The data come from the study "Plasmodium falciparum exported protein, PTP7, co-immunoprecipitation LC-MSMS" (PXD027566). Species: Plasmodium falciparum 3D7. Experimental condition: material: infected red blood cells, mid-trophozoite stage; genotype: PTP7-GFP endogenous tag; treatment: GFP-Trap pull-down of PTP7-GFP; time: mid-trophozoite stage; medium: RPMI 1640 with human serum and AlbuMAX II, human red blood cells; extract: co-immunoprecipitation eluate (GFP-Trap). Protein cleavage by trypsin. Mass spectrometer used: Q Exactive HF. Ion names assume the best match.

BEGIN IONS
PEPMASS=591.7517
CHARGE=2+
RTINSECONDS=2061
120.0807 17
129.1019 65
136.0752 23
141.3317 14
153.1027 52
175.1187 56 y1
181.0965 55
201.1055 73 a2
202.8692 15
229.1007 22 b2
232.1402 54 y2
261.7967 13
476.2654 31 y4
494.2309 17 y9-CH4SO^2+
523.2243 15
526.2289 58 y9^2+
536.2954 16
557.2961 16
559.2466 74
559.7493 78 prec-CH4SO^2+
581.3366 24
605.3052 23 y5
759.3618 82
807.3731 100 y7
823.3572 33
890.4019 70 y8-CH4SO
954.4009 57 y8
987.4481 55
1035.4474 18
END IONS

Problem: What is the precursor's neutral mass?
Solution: That works out to 1181.489 Da: (m/z − 1.00728) × 2.

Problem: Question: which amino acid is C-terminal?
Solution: The residue is arginine (R).

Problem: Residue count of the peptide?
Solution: 10 residues.

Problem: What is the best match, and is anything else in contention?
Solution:
  MPM[Oxidation]SDEMLGR, 0.99